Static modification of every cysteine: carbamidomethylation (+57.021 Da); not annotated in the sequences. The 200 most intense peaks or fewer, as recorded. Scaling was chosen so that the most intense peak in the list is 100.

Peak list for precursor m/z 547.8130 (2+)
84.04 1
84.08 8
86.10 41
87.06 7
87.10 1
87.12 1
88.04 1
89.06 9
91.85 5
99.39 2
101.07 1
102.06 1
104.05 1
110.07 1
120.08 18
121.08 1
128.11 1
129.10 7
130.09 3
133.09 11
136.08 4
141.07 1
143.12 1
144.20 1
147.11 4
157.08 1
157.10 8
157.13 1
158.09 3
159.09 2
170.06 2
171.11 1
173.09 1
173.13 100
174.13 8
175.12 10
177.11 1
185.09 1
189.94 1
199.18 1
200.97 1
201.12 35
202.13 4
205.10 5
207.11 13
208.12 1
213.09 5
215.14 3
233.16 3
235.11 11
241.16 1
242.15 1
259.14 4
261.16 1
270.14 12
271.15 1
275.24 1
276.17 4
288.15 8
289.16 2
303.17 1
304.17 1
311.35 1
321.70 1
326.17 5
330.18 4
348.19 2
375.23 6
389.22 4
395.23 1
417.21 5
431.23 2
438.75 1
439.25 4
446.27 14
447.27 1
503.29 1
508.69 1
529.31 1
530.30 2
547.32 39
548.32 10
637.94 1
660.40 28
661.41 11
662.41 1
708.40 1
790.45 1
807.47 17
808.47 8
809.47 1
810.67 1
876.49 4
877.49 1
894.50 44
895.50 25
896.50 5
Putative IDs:
1) SLSFLTAVTR (prob. 0.99)
PTMs: none
Molecular formula: C49H83N13O15
Calculated monoisotopic mass: 1093.6132 Da
Precursor mass error: -1.6 ppm
Explained intensity: 73%
Cleavages seen: 7 of 9
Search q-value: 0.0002
From protein: Importin alpha re-exporter (CSE1, P33307)
Position in protein: 312-321
Protein's organism: Saccharomyces cerevisiae
Peaks accounted for:
175.12 → y1
276.17 → y2
375.23 → y3
446.27 → y4
660.40 → y6
807.47 → y7
894.50 → y8
201.12 → b2
288.15 → b3
158.09 → y1-NH3
259.14 → y2-NH3
529.31 → y5-H2O
395.23 → y7-H2O++
876.49 → y8-H2O
438.75 → y8-H2O++
270.14 → b3-H2O
417.21 → b4-H2O
530.30 → b5-H2O
173.13 → a2
143.12 → internal AV-CO
171.11 → internal AV
173.09 → internal TA
207.11 → internal SF-CO
215.14 → internal LT
233.16 → internal FL-CO
235.11 → internal SF
261.16 → internal FL
330.18 → internal LSF-H2O
348.19 → internal LSF
86.10 → L/I immonium
120.08 → F immonium
87.10 → L/I immonium M+1
121.08 → F immonium M+1
174.13 → a2 M+1
202.13 → b2 M+1
208.12 → internal SF-CO M+1
271.15 → b3-H2O M+1
289.16 → b3 M+1
447.27 → y4 M+1
661.41 → y6 M+1
662.41 → y6 M+2
808.47 → y7 M+1
809.47 → y7 M+2
877.49 → y8-H2O M+1
895.50 → y8 M+1
896.50 → y8 M+2

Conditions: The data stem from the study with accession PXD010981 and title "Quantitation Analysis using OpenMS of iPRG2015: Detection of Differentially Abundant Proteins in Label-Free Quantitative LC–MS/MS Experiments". The sample under study is from Saccharomyces cerevisiae. Sample conditions: strain: S288c (ATCC 204508); material: tryptic digest of whole cells with spiked-in protein digests; spike-in mixture: sample 1. The digesting enzyme was trypsin. Acquisition: HCD on Q Exactive.